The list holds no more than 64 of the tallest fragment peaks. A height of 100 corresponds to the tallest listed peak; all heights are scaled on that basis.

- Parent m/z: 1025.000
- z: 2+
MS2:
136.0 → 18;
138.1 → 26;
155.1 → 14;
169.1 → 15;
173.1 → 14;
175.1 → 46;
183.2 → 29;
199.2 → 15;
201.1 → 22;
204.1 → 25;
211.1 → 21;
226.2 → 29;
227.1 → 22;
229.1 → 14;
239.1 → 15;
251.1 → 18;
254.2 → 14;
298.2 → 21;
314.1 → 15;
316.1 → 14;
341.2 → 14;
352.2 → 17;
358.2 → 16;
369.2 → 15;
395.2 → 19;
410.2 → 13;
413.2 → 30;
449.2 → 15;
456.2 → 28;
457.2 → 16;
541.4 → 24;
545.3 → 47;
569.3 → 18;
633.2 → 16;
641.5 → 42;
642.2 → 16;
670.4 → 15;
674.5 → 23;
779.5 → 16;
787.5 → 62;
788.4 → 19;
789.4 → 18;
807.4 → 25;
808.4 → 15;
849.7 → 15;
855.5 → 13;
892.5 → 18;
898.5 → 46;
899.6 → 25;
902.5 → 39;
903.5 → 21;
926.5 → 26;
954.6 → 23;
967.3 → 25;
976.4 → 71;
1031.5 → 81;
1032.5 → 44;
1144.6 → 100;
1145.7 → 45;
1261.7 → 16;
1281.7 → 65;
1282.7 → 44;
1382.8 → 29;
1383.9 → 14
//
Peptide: AS(ph)LSDLTHLEDIEGLTVR (75%); or ASLS(ph)DLTHLEDIEGLTVR (20%)
Protein: E3 ubiquitin-protein ligase rififylin (Rffl, Q6ZQM0)
Protein positions: 253-270
Species: Mus musculus
Assignments, taking the likeliest candidate: {"175.1": "y(1)+", "211.1": "a(2)+", "239.1": "b(2)+", "254.2": "b(3)-H3PO4+", "341.2": "b(4)-H3PO4+", "352.2": "b(3)+", "358.2": "y(3)-NH3+", "456.2": "b(5)-H3PO4+", "545.3": "y(5)+", "569.3": "b(6)-H3PO4+", "641.5": "y(11)++", "670.4": "b(7)-H3PO4+", "674.5": "y(6)+", "787.5": "y(7)+", "788.4": "y(7)+ isotope", "807.4": "b(8)-H3PO4+", "808.4": "b(8)-H3PO4+ isotope", "849.7": "y(15)++", "902.5": "y(8)+", "903.5": "y(8)+ isotope", "976.4": "parent-H3PO4++", "1031.5": "y(9)+", "1032.5": "y(9)+ isotope", "1144.6": "y(10)+", "1145.7": "y(10)+ isotope", "1281.7": "y(11)+", "1282.7": "y(11)+ isotope", "1382.8": "y(12)+", "1383.9": "y(12)+ isotope"}

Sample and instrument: Derived from Mus musculus. Note that the instrument was Orbitrap Fusion Lumos. Fragments were measured at unit resolution, so match them within 0.5 m/z.